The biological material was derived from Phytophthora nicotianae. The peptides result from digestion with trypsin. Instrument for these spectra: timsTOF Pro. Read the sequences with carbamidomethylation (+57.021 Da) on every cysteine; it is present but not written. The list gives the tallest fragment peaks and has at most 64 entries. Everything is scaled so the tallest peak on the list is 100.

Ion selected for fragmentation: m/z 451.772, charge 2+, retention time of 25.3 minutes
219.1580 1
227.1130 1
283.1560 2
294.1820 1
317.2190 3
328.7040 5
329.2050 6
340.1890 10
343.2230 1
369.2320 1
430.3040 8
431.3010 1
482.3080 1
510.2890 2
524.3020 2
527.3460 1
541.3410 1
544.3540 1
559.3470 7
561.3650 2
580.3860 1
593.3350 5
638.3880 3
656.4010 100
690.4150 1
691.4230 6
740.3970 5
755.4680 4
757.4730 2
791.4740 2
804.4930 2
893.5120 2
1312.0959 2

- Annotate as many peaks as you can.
  317.2190 → y3 +IGK
430.3040 → y4 +I
559.3470 → y5 +E
656.4010 → y6 +P
328.7040 → y6²⁺
755.4680 → y7 +V
541.3410 → y5-H2O
638.3880 → y6-H2O
369.2320 → y7-H2O²⁺
340.1890 → PEI internal

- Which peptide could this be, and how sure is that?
  FVPEIIGK
ID confidence: 99%